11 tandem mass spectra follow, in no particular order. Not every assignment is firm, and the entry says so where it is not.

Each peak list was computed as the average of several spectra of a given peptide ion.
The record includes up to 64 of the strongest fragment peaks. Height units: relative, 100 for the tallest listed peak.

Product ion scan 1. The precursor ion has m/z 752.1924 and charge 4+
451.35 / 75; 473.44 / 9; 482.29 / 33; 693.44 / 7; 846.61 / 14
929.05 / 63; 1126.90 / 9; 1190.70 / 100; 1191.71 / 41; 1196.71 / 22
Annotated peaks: y1 (451.35) | y7 (1190.70) | b6++ (482.29) | b7 (1126.90) | b5-H2O (846.61) | b6-H2O++ (473.44) | b8-NH3 (1196.71) | y7 iso1 (1191.71)
Candidate peptides:
  [+304.2054]-EIGFIVYSIGK[+304.2054]PLDDWLK[+304.2054] 60%

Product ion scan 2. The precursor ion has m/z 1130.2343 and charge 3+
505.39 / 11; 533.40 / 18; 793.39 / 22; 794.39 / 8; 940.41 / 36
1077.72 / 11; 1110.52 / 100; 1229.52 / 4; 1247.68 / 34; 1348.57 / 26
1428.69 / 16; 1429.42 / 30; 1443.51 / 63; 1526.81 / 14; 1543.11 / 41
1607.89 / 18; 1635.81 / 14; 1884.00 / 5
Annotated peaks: y7 (793.39) | y8 (940.41) | y10 (1110.52) | y11 (1247.68) | y12 (1348.57) | y15 (1635.81) | y26++ (1428.69) | b2 (533.40) | b7 (1077.72) | b24++ (1443.51) | b26++ (1543.11) | b27++ (1607.89) | y11-H2O (1229.52) | a2 (505.39) | y7 iso1 (794.39)
Candidate peptides:
  [+304.2054]-EVLALC[+57.0215]SYTALLDESATHGLFSSDSIER 90%
Monoisotopic mass: 3387.6811 Da; Bonds covered: 11 of 27; From protein: Alanine aminotransferase 1, mitochondrial (ALAAT1, F4I7I0)

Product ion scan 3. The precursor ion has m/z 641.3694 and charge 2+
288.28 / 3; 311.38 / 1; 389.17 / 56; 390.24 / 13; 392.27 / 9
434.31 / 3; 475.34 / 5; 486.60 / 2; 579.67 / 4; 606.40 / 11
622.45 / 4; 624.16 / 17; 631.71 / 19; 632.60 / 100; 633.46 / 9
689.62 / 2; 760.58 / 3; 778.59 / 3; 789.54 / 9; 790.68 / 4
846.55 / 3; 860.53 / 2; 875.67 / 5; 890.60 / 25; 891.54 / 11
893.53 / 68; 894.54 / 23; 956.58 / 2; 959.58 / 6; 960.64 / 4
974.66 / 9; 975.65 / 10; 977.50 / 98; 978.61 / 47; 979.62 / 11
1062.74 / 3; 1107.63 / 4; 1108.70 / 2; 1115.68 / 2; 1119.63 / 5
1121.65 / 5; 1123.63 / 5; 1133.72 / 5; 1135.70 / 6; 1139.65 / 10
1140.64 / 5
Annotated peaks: y3 (389.17) | y5++ (288.28) | y7 (789.54) | y8 (890.60) | b1 (392.27) | b3 (606.40) | b5 (778.59) | b6 (893.53) | b8 (1107.63) | b2-H2O (475.34) | b5-H2O (760.58) | p-H2O++ (632.60) | y3 iso1 (390.24) | y7 iso1 (790.68) | y8 iso1 (891.54) | b6 iso1 (894.54) | b8 iso1 (1108.70)
Candidate peptides:
  [+304.2054]-STITADLTR 99%
Monoisotopic mass: 1280.7243 Da; Bonds covered: 7 of 8; From protein: Protein HIGH CHLOROPHYLL FLUORESCENCE PHENOTYPE 173, chloroplastic (HCF173, Q8W4D6)

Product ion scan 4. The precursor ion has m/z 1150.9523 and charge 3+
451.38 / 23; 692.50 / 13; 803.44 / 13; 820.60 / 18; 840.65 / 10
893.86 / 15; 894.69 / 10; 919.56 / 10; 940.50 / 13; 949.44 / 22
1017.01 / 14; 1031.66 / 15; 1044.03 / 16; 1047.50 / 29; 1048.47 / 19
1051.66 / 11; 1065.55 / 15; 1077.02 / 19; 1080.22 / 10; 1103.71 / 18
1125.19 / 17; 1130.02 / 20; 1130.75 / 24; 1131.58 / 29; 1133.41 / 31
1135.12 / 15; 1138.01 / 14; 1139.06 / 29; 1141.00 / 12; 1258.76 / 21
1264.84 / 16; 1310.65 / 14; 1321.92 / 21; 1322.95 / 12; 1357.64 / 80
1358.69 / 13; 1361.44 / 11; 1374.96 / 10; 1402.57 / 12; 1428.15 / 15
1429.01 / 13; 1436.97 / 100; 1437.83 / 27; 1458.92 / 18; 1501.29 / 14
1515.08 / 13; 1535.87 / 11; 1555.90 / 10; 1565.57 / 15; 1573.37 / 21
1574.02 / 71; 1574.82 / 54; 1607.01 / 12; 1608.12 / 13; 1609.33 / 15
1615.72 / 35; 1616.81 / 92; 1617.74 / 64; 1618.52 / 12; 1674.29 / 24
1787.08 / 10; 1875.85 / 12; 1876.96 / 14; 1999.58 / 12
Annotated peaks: y1 (451.38) | y3 (692.50) | y4 (820.60) | y8 (1264.84) | y9 (1321.92) | y11 (1535.87) | y16++ (1047.50) | b7 (1031.66) | b8 (1130.75) | b9 (1258.76) | b10 (1357.64) | b11 (1458.92) | b14 (1787.08) | b17++ (1065.55) | b19++ (1138.01) | b24++ (1436.97) | y5 or b15-H2O++ (949.44) | y9 iso1 (1322.95) | b10 iso1 (1358.69)
Candidate peptides:
  [+304.2054]-QLGADEIVQVTTNLEDVGSEVEQIQK[+304.2054] 99%
Monoisotopic mass: 3449.8351 Da; Bonds covered: 14 of 25; From protein: Sorbitol dehydrogenase (SDH, Q9FJ95)

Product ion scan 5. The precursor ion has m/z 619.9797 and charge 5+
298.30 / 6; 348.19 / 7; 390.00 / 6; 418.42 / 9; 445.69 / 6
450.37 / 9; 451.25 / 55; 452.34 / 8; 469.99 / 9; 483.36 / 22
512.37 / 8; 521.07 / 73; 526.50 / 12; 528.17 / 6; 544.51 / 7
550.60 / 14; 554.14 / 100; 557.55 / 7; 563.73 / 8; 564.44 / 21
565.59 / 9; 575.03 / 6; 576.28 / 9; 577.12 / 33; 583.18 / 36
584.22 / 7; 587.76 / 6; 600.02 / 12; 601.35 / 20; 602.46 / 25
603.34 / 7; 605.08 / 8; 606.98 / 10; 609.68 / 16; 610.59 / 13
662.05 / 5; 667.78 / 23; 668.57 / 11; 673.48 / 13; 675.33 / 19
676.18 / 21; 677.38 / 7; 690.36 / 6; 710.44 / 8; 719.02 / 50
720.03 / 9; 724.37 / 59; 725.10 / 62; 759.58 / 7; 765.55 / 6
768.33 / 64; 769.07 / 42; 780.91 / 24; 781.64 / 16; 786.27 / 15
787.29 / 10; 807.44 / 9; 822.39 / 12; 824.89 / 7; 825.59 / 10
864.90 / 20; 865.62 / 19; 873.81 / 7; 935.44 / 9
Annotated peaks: y1 (451.25) | y2 (564.44) | y10++ (719.02) | y11++ (768.33) | b6++ (469.99) | b7++ (526.50) | b8++ (575.03) | b11++ (724.37) | b12++ (780.91) | b5-H2O (807.44) | y1 iso1 (452.34) | y2 iso1 (565.59)
Candidate peptides:
  [+304.2054]-NHGVILIPEGLIVSIPEVYALLK[+304.2054] 99%
Monoisotopic mass: 3094.8620 Da; Bonds covered: 8 of 22; From protein: Pyrophosphate--fructose 6-phosphate 1-phosphotransferase subunit alpha 1 (PFP-ALPHA1, Q9SYP2)

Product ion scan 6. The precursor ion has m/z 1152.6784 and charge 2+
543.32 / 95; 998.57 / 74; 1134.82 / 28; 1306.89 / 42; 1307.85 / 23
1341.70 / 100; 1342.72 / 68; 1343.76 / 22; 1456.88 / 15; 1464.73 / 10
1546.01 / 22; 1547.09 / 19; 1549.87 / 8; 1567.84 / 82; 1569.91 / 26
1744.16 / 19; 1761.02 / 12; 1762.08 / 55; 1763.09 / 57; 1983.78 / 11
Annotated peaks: y5 (543.32) | y10 (998.57) | y14 (1341.70) | y16 (1567.84) | b7 (1306.89) | b10 (1546.01) | b12 (1762.08) | y16-H2O (1549.87) | b9-H2O (1456.88) | b12-H2O (1744.16) | b7 iso1 (1307.85) | y14 iso1 (1342.72) | b10 iso1 (1547.09) | b12 iso1 (1763.09)
Candidate peptides:
  [+304.2054]-K[+304.2054]IIGATNPAASEPGTIR 90%
Monoisotopic mass: 2303.3423 Da; Bonds covered: 5 of 16; From protein: Nucleoside diphosphate kinase 1 (NDK1, P39207)

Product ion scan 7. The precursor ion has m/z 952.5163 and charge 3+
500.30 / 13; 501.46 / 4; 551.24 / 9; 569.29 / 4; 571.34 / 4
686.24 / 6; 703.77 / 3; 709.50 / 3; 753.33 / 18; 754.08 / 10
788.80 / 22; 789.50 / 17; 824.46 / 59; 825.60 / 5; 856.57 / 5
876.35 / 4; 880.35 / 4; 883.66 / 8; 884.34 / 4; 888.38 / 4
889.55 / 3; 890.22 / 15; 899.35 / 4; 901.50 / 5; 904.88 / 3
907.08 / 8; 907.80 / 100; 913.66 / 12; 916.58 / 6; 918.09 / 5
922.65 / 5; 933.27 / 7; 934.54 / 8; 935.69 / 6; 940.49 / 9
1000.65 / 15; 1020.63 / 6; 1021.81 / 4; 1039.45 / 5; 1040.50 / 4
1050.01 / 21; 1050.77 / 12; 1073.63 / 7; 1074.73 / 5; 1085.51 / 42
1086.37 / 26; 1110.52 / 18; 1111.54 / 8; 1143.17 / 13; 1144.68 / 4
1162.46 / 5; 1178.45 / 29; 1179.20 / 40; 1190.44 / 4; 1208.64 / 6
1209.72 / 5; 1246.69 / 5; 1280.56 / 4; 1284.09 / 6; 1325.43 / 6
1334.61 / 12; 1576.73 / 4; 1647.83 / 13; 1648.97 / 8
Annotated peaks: y5 (500.30) | y6 (571.34) | y7 (686.24) | y9 (856.57) | y13 (1208.64) | b5 (876.35) | b6 (1039.45) | b7 (1110.52) | b11++ (753.33) | b12 (1576.73) | b12++ (788.80) | b13 (1647.83) | b13++ (824.46) | b17++ (1000.65) | b18++ (1050.01) | b19++ (1085.51) | b20++ (1143.17) | b21++ (1178.45) | b24++ (1334.61) | y5 iso1 (501.46) | y13 iso1 (1209.72)
Candidate peptides:
  [+304.2054]-EEEAIYAPAQVAAPAALVADAPLTAV 90%
Monoisotopic mass: 2854.5271 Da; Bonds covered: 12 of 25; From protein: Small ribosomal subunit protein uS3y (RPS3B, Q9M339)

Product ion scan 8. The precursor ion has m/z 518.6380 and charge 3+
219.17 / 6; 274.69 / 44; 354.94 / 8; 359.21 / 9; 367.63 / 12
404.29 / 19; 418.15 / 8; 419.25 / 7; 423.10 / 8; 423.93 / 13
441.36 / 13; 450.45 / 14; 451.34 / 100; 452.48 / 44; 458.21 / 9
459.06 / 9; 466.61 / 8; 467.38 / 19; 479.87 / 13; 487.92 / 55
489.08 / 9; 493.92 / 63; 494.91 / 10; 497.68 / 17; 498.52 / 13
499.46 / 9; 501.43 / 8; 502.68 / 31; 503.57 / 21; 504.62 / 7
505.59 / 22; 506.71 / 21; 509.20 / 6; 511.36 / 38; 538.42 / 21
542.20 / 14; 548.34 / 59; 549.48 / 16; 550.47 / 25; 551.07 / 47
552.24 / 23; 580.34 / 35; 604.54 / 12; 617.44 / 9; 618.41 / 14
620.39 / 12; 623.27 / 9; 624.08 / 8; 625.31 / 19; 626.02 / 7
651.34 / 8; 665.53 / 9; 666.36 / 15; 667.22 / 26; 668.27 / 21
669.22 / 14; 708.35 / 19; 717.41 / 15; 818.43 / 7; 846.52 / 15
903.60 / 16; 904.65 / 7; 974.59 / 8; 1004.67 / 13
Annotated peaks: y1 (451.34) | y2 (580.34) | y3 (651.34) | y4 (708.35) | y4++ (354.94) | b1 (404.29) | b4 (717.41) | b4++ (359.21) | b5 (846.52) | b5++ (423.93) | b6 (903.60) | b7 (974.59) | b7++ (487.92) | b6 iso1 (904.65)
Candidate peptides:
  [+304.2054]-VAEIEGAEK[+304.2054] 99%
Monoisotopic mass: 1552.8922 Da; Bonds covered: 6 of 8; From protein: T-complex protein 1 subunit beta (CCT2, Q940P8)

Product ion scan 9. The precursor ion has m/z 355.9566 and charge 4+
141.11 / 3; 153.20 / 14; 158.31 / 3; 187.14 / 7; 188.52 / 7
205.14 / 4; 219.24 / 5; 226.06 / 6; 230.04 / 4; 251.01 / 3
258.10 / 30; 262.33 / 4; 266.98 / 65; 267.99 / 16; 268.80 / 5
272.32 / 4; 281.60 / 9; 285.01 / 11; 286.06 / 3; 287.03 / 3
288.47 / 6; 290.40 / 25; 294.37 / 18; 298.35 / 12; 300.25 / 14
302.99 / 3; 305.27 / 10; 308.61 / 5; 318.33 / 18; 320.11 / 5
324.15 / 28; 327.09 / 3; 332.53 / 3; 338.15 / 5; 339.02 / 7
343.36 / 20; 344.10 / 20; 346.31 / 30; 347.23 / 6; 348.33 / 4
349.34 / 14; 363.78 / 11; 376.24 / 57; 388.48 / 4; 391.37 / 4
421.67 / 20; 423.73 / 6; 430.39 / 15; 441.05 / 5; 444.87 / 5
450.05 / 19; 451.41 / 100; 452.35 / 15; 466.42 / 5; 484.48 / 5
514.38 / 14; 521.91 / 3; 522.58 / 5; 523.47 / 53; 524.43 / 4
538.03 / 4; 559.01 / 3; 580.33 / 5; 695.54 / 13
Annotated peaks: y1 (451.41) | y2++ (290.40) | y3++ (363.78) | y5++ (450.05) | b1 (376.24) | b3 (580.33) | b4 (695.54) | y4++ or b5++ (421.67) | b2 or y6++ (523.47) | y1 iso1 (452.35)
Candidate peptides:
  [+304.2054]-AFGDFQK[+304.2054] 70%
  [+304.2054]-AFGN[+0.9840]FQK[+304.2054] 20%
The evidence is split between these peptides.

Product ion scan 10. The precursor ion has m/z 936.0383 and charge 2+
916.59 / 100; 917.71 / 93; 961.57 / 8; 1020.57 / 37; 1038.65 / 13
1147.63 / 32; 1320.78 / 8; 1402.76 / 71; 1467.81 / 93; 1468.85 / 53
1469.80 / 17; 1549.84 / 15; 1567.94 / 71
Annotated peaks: y11 (1467.81) | b8 (1147.63) | b11-H2O (1402.76) | y11 iso1 (1468.85)
Candidate peptides:
  [+304.2054]-VTETVQANSSVK[+304.2054] 60%

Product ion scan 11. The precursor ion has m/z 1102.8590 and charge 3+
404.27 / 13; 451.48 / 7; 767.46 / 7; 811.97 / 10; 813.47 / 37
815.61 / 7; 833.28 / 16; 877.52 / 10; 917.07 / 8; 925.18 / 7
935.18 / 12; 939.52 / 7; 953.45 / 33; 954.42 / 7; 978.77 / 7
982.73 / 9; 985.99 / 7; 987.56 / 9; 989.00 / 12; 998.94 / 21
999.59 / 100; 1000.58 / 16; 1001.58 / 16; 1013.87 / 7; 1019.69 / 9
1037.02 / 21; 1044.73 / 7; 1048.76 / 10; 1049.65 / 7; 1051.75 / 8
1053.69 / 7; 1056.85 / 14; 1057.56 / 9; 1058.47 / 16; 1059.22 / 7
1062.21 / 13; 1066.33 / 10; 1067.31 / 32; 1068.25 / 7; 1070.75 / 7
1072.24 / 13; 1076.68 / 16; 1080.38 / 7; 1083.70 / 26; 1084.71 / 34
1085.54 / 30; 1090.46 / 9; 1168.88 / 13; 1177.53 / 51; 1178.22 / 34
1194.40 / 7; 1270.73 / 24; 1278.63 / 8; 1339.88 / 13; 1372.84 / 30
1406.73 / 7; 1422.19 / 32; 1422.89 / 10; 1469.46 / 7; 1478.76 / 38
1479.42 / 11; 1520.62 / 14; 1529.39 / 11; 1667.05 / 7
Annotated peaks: y7 (767.46) | y9 (953.45) | y10 (1066.33) | y11 (1194.40) | b1 (404.27) | b6 (833.28) | b8 (1076.68) | b10 (1278.63) | b11 (1406.73) | b14++ (877.52) | b15++ (935.18) | b17++ (1056.85) | b19++ (1177.53) | b21++ (1270.73) | b23++ (1372.84) | b24++ (1422.19) | b25++ (1478.76) | b26++ (1529.39) | b6-H2O (815.61) | b8-H2O (1058.47) | y9 iso1 (954.42)
Candidate peptides:
  [+304.2054]-VVSGSVDQSDQSFLDDEQIGEGFVLTC[+57.0215]A 90%
Monoisotopic mass: 3305.5552 Da; Bonds covered: 15 of 27; From protein: Ferredoxin-2, chloroplastic (FD2, P16972)

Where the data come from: The sample under study is from Arabidopsis thaliana. The experiment used CID for fragmentation. Fragment masses are of low resolution, good to about 0.5 m/z.